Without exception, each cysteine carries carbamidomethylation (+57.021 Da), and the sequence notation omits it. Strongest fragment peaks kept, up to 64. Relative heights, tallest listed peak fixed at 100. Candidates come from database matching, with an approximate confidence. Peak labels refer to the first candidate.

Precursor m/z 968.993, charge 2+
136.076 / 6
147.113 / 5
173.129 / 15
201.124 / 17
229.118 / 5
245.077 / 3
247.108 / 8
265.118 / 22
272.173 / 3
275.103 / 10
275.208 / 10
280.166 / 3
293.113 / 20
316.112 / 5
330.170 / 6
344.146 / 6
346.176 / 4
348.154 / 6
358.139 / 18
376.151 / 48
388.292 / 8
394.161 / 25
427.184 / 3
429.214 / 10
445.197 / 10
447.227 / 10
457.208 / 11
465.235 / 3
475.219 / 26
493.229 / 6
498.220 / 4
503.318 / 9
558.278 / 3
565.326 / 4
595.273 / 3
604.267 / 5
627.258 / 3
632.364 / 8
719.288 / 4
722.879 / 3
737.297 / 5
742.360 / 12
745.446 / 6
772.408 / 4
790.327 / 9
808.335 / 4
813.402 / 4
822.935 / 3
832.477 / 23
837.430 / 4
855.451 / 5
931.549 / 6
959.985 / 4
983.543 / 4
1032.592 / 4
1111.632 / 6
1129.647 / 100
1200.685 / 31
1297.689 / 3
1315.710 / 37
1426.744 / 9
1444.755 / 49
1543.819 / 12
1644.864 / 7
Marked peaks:
147.113  y1 +K
275.208  y2 +K
388.292  y3 +I
503.318  y4 +D
632.364  y5 +E
745.446  y6 +L
832.477  y7 +S
931.549  y8 +V
1032.592  y9 +T
1129.647  y10 +P
565.326  y10++
1200.685  y11 +A
1315.710  y12 +D
1444.755  y13 +E
722.879  y13++
1543.819  y14 +V
772.408  y14++
1644.864  y15 +T
822.935  y15++
293.113  b2 +EY
394.161  b3 +T
493.229  b4 +V
737.297  b6 +ED
808.335  b7 +A
1111.632  y10-H2O
1297.689  y12-H2O
1426.744  y13-H2O
275.103  b2-H2O
376.151  b3-H2O
475.219  b4-H2O
719.288  b6-H2O
790.327  b7-H2O
265.118  a2
465.235  a4
959.985  precursor-H2O++
173.129  TV-CO internal
201.124  TV internal
229.118  VE internal
245.077  ED internal
316.112  EDA internal
344.146  VED internal
136.076  Y immonium
ID: EYTVEDAPTVSLEDIKK, 99%
Modifications: none | Molecular formula: C85H137N19O32 | Calculated mass: 1935.9677 Da | Share of listed intensity explained: 81% | Protein match: Transketolase (tkt, Q1CVV7) | Residues: 89-105 | Precursor neutral mass: 1935.971 Da

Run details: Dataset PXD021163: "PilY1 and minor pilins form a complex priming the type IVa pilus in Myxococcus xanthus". Biological source: Myxococcus xanthus DK 1622. Sample details: strain: DK1622 derivative. Cleaved with trypsin. MS/MS acquired on Q Exactive.